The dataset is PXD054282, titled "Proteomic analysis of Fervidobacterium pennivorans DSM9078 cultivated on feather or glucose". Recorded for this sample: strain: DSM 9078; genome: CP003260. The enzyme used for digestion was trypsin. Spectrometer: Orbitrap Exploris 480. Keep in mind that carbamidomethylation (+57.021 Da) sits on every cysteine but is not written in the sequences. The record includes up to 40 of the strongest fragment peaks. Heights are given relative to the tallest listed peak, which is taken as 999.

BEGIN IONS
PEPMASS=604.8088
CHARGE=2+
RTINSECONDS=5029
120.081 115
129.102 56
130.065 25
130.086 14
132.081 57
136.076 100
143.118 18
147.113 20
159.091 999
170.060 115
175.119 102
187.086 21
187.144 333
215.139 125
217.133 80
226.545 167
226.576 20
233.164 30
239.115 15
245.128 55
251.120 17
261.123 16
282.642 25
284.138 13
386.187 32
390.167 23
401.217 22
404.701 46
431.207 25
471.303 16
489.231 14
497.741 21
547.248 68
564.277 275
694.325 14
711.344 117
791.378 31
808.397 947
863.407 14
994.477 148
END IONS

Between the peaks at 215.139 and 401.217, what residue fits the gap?
The observed gap, 186.078, agrees with the residue mass of tryptophan (W), 186.079.

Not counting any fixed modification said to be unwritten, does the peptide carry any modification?
No modifications to list.

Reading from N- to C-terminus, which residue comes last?
Arginine [R].

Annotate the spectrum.
imm. W (159.091), y6 (808.397), a2 (187.144), y4 (564.277), y7 (994.477), b2 (215.139), y5 (711.344), imm. F (120.081), y1 (175.119), imm. Y (136.076), PF-CO internal (217.133), y4-NH3 (547.248), PF internal (245.128), y6²⁺ (404.701), y6-NH3 (791.378), y4²⁺ (282.642), WPF internal (431.207), PYE internal (390.167), b3 (401.217), y7²⁺ (497.741), PY internal (261.123), y5-NH3 (694.325), y7-NH3²⁺ (489.231), WP internal (284.138)

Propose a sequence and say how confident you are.
1. TLWPFPYER, 99%

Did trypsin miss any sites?
No site was missed.

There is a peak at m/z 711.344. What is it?
The signal at m/z 711.344 corresponds to y5, namely the last 5 residues (FPYER), charge 1+.

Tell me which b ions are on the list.
b2 and b3.